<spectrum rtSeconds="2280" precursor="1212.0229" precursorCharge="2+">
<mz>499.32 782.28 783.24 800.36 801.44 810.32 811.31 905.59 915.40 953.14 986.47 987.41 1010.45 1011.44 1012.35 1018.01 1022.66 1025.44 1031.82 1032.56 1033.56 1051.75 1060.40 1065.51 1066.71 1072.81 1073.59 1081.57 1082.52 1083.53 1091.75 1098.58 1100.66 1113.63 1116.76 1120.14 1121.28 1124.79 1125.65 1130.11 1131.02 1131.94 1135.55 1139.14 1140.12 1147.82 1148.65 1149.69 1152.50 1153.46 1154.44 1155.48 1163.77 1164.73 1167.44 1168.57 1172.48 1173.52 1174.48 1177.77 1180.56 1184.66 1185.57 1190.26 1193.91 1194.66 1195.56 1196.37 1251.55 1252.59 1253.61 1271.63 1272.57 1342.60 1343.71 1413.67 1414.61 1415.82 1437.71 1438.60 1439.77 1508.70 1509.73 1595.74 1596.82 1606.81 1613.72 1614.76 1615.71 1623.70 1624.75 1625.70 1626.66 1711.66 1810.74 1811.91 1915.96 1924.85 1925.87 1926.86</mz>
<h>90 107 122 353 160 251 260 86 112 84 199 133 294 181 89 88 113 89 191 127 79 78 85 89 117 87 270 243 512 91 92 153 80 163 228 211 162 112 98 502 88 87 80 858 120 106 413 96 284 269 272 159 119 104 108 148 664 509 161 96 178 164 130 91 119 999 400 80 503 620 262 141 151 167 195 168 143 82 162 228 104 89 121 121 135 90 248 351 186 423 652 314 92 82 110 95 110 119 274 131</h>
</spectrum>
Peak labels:
499.32 y4
800.36 y7 +GED
915.40 y8 +D
986.47 y9 +A
1172.48 y11 +GE
1271.63 y12 +V
1342.60 y13 +A
1413.67 y14 +A
1613.72 y16 +AE
810.32 b7
1010.45 b9 +AE
1081.57 b10 +A
1152.50 b11 +A
1251.55 b12 +V
1437.71 b14 +GE
1508.70 b15 +A
1623.70 b16 +D
1924.85 b19 +GED
1154.44 y11-H2O
1135.55 b11-NH3
782.28 y7-H2O or a7
1595.74 a16 or y16-H2O
801.44 y7 iso1
987.41 y9 iso1
1011.44 b9 iso1
1155.48 y11-H2O iso1
1173.52 y11 iso1
1414.61 y14 iso1
Best match: KGGHEWDAEAAVGEADGEDHTLE - 0.99
Molecular formula: C101H147N29O41; Monoisotopic mass: 2422.0309 Da; Precursor mass error: +0.1 ppm; Backbone bonds with an ion: 9 of 22; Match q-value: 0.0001; Precursor neutral mass: 2422.031 Da; Residues whose order the peaks leave open: K1-D7, A8-E9, G13-E14, G17-D19, H20-E23

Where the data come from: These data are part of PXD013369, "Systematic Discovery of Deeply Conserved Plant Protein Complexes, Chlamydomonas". Sample source (organism): Chlamydomonas reinhardtii. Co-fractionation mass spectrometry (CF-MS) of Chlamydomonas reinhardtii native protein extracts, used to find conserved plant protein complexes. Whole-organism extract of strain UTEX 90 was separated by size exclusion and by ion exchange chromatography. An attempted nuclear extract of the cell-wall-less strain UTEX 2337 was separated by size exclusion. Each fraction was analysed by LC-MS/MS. Sample conditions: run type: fraction series; material: whole cells; fraction: 50. Proteolysis: trypsin. For these spectra the fragmentation method was CID. Fragment masses are of low resolution, good to about 0.5 m/z.